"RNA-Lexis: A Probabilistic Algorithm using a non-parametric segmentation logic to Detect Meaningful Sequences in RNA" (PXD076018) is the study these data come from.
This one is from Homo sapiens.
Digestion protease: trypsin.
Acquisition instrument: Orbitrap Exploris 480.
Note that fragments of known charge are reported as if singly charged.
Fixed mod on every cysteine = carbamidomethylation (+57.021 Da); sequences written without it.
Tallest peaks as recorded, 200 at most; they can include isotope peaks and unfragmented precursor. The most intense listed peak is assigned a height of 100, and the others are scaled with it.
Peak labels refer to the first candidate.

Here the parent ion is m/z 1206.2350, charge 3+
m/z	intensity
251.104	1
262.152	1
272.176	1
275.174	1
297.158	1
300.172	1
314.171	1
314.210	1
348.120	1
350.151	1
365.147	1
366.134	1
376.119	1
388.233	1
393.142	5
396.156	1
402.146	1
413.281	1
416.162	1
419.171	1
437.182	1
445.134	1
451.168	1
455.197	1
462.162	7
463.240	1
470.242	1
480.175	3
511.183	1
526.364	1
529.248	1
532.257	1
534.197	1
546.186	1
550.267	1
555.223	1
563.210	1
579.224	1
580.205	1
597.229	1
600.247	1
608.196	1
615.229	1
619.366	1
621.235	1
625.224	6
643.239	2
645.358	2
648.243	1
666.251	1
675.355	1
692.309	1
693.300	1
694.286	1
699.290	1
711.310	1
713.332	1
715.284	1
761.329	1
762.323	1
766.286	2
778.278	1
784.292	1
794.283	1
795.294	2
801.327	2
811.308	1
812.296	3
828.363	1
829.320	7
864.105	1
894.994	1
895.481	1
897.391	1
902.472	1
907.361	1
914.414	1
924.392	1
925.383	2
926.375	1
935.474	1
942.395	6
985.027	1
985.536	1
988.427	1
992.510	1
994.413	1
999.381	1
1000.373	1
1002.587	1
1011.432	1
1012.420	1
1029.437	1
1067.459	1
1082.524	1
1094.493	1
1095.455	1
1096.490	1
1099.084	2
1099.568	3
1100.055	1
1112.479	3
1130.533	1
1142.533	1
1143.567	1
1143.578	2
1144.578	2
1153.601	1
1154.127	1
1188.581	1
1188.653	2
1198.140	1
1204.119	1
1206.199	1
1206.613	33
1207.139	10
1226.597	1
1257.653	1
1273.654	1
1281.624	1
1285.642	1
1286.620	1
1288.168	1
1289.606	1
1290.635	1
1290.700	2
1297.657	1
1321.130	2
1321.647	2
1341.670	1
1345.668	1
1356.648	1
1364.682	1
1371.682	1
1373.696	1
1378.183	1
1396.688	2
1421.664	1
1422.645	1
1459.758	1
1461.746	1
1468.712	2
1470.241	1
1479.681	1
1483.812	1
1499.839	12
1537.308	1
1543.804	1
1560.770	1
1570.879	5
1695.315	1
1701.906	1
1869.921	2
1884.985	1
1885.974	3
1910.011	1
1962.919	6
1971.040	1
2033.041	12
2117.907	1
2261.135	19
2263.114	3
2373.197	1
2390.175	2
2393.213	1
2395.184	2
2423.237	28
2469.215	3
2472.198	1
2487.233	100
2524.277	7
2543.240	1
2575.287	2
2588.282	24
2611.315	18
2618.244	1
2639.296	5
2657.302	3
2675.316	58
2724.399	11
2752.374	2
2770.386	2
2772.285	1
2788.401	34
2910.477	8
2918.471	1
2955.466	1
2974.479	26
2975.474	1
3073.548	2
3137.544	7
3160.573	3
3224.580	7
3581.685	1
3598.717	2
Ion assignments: 262.152 y2 | 388.233 y6(2+) | 1002.587 y8 | 1188.653 y10 | 645.358 y11(2+) | 1499.839 y13 | 1570.879 y14 | 1701.906 y15 | 2033.041 y18 | 2261.135 y20 | 2390.175 y21 | 2487.233 y22 | 2588.282 y23 | 2675.316 y24 | 2788.401 y25 | 2974.479 y26 | 3137.544 y27 | 3224.580 y28 | 393.142 b3 | 480.175 b4 | 643.239 b5 | 829.320 b6 | 1029.437 b8 | 2423.237 y22-CH4SO | 2469.215 y22-H2O | 2524.277 y23-CH4SO | 1285.642 y23-H2O(2+) | 2611.315 y24-CH4SO | 2657.302 y24-H2O | 2724.399 y25-CH4SO | 2770.386 y25-H2O | 2910.477 y26-CH4SO | 3073.548 y27-CH4SO | 1560.770 y27-NH3(2+) | 3160.573 y28-CH4SO | 376.119 b3-NH3 | 462.162 b4-H2O | 625.224 b5-H2O | 811.308 b6-H2O | 812.296 b6-NH3 | 924.392 b7-H2O | 925.383 b7-NH3 | 1011.432 b8-H2O | 1112.479 b9-H2O | 365.147 a3 | 801.327 a6 | 251.104 int YS | 272.176 int WL-CO | 300.172 int WL | 348.120 int DYS-H2O | 350.151 int YW | 366.134 int DYS | 419.171 int SYW-H2O | 437.182 int SYW | 455.197 int PEPM | 463.240 int YWL | 550.267 int SYWL | 600.247 int YSYW | 699.290 int PEPMPM[Oxidation] | 2975.474 y26 M+1
Plausible peptides:
1. NDYSYWLSTPEPMPM[Oxidation]SMAPITGENIRPFISR (0.45)
2. NDYSYWLSTPEPMPMSM[Oxidation]APITGENIRPFISR (0.45)
3. NDYSYWLSTPEPM[Oxidation]PMSMAPITGENIRPFISR (0.10)
Protein match: Collagen alpha-1(IV) chain (COL4A1, P02462)
Species: Homo sapiens
Measured neutral mass: 3615.683 Da